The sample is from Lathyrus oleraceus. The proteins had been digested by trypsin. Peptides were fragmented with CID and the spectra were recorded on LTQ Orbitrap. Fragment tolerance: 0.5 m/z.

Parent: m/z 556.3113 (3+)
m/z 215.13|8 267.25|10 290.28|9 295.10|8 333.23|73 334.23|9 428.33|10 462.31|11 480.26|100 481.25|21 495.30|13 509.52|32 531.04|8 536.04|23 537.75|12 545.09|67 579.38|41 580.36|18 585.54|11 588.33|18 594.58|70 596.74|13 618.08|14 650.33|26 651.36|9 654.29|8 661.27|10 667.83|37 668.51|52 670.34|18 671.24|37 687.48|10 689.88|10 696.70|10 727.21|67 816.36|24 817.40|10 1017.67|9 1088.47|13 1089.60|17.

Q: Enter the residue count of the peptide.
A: Residue count: 15.

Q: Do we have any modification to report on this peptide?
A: Nope.

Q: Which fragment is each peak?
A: 215.13: b2, 290.28: y5^2, 333.23: y3, 462.31: y4-H2O, 480.26: y4, 481.25: y4+i, 509.52: b9^2, 536.04: b10-H2O^2, 545.09: b10^2, 579.38: y5, 580.36: y5+i, 585.54: b11-H2O^2, 594.58: b11^2, 596.74: y11^2, 650.33: y6, 651.36: y6+i, 661.27: b6, 667.83: b12^2, 670.34: y12^2, 687.48: b13-H2O^2, 696.70: b13^2, 727.21: y13^2, 1017.67: b9, 1088.47: b10

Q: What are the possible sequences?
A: TLLFGEKEVAVFGTR
Assignment confidence: secure

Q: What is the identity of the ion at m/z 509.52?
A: The ion at m/z 509.52 is b9^2, corresponding to the first 9 residues (TLLFGEKEV), charge 2+.

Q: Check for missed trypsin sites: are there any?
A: The peptide has 1, after K7.